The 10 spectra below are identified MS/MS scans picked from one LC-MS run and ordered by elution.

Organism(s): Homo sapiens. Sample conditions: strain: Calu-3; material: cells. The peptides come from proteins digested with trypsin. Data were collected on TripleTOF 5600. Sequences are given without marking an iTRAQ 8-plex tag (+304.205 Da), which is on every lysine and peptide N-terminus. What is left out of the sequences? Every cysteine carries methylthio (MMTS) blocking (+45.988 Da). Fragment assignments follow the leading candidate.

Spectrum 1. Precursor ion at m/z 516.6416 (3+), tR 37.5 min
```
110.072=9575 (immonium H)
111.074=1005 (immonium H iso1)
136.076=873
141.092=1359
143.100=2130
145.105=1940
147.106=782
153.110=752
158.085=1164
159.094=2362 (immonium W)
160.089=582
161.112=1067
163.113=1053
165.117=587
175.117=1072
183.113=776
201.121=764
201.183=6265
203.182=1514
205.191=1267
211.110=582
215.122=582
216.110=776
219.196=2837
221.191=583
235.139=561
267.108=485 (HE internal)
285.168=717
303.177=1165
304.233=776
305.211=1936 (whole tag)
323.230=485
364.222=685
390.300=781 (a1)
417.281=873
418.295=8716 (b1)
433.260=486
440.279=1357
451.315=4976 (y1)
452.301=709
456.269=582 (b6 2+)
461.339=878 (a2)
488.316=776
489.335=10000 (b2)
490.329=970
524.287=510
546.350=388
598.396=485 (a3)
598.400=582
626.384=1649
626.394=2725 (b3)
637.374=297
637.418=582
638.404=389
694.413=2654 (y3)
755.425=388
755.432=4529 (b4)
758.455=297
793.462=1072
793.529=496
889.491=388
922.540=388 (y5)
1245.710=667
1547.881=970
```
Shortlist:
1. LAHEVGWK [confident]

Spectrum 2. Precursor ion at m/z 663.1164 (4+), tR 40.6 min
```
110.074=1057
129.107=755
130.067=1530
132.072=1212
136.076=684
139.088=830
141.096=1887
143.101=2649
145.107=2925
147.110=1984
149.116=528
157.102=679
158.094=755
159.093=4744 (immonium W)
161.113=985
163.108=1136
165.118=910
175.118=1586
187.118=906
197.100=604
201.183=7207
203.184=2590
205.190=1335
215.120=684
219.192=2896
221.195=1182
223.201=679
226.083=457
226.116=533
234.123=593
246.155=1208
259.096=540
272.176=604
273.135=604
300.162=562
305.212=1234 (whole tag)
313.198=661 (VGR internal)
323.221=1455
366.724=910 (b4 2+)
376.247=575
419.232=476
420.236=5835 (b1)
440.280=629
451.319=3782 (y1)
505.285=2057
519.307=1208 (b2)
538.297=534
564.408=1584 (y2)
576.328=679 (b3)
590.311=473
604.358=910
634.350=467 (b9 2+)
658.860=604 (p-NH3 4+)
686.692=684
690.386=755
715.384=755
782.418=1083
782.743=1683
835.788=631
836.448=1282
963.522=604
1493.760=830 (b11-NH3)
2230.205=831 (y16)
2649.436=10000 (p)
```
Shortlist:
1. DVGRPQPGRENFQNWLK [fairly confident]

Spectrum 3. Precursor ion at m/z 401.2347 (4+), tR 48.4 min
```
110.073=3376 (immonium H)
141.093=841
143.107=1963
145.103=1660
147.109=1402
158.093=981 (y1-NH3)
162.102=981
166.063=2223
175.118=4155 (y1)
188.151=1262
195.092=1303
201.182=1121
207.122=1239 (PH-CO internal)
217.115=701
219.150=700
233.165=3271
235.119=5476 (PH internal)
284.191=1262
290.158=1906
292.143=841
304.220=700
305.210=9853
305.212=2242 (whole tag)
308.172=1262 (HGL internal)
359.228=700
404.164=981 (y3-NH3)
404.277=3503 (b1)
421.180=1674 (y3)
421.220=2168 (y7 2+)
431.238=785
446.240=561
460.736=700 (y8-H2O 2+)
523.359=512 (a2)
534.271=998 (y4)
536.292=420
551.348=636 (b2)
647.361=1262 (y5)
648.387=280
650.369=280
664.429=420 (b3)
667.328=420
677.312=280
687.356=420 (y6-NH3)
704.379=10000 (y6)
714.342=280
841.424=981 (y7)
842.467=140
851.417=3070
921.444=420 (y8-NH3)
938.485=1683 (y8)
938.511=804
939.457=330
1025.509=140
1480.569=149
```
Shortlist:
1. VFIPHGLIMDR [confident]

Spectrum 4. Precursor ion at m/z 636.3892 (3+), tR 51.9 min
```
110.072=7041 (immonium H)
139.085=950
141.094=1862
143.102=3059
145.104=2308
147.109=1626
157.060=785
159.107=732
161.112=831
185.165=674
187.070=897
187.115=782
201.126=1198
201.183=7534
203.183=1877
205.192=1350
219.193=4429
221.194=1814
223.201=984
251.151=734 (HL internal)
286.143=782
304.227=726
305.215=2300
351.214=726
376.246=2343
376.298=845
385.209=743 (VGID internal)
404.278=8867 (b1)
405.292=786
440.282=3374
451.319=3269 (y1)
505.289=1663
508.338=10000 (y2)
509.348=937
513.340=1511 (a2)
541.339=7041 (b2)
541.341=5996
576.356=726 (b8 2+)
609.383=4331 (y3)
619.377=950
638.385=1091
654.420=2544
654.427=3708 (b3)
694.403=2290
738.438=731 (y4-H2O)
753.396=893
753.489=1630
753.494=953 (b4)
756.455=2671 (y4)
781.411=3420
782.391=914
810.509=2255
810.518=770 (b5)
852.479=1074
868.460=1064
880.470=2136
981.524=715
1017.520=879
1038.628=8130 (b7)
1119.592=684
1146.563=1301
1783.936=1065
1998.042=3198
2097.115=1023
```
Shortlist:
1. VHLVGIDIFTGK [confident]

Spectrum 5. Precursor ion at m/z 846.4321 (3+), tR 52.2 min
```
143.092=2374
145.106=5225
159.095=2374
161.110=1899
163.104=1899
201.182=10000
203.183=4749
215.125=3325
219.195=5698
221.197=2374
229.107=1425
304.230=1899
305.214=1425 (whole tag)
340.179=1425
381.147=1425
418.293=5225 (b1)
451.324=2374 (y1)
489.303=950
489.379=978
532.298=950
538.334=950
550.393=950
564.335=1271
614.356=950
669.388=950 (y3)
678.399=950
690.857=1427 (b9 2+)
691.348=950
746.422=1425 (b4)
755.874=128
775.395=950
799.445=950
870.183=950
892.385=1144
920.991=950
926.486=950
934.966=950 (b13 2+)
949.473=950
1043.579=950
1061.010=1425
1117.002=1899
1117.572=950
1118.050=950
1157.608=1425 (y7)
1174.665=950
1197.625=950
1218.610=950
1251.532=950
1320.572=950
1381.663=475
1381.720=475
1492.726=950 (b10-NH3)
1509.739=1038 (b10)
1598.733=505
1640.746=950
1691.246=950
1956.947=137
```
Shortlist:
1. LAEQAERYDEMVESMK [fairly confident]

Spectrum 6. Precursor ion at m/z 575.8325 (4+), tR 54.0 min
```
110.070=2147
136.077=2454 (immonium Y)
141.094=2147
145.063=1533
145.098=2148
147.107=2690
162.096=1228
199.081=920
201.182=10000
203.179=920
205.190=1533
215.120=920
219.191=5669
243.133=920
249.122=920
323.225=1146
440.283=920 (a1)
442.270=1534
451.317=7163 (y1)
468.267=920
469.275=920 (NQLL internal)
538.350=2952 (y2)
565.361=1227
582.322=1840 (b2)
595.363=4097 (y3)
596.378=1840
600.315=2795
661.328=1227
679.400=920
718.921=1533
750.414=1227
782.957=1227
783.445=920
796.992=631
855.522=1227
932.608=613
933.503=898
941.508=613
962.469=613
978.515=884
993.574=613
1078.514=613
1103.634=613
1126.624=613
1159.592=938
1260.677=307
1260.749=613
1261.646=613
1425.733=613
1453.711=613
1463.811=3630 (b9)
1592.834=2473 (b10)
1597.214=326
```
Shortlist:
1. YNQLLRIEEELGSK [fairly confident]

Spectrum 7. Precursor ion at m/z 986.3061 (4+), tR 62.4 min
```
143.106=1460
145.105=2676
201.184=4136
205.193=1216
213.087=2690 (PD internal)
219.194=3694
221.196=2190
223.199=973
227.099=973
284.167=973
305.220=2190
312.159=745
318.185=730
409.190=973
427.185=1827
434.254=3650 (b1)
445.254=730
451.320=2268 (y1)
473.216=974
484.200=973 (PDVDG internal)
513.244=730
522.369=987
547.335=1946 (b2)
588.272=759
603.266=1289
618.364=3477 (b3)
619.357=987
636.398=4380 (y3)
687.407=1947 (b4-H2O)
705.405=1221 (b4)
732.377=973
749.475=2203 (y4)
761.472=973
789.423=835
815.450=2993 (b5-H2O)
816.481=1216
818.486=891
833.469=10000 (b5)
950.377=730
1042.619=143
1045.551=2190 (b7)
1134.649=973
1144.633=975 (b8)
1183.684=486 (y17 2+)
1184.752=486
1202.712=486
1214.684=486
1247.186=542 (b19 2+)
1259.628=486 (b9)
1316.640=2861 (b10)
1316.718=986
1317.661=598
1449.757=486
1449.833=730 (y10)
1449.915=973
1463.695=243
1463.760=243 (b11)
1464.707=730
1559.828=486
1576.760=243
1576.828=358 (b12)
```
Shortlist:
1. ELASQPDVDGFLVGGASLKPEFVDIINAK [confident]

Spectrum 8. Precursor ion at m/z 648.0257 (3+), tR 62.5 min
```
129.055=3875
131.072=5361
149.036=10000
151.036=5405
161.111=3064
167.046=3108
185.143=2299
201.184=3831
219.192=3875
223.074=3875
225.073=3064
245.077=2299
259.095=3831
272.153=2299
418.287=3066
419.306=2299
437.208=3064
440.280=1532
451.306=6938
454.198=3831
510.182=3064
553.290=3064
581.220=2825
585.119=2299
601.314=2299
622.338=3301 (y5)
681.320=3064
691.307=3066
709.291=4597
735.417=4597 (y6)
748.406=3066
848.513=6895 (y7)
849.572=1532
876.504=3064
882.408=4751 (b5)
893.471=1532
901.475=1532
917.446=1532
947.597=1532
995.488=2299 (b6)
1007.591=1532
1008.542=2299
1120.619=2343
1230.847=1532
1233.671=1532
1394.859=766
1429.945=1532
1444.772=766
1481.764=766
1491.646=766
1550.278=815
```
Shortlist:
1. CVQSNIVLLTQAFR [fairly confident]

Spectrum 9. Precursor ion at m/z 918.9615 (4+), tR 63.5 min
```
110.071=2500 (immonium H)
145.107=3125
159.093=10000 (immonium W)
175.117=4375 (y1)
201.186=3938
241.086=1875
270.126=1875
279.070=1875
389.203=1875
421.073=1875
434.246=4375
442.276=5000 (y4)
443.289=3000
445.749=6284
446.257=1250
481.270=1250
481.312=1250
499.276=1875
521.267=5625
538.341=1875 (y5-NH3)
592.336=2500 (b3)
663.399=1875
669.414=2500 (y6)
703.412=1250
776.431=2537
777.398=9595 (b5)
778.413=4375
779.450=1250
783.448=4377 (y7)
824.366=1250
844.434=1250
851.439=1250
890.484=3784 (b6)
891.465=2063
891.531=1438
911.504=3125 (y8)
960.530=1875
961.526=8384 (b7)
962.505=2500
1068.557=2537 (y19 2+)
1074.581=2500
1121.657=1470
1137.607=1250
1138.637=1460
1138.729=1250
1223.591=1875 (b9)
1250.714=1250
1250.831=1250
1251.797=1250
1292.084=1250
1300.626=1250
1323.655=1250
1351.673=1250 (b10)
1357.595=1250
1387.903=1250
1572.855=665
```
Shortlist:
1. ETGANLAICQWGFDDEANHLLLQNNLPAVR [fairly confident]

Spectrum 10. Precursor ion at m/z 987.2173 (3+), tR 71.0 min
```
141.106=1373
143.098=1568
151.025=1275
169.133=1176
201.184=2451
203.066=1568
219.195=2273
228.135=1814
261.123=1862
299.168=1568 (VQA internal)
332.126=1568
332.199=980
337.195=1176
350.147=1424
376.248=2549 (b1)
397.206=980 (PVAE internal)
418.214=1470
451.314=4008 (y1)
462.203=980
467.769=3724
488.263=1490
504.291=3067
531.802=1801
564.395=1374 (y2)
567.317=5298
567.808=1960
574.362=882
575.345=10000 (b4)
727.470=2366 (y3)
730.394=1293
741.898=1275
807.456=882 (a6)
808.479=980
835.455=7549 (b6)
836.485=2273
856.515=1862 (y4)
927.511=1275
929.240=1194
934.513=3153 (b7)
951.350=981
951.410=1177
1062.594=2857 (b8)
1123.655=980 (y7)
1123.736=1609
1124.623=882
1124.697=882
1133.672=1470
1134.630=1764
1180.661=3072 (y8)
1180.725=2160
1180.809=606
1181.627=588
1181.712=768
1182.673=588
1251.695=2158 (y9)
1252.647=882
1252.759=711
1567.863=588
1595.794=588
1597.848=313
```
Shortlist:
1. AGAAPYVQAFDSLLAGPVAEYLK [fairly confident]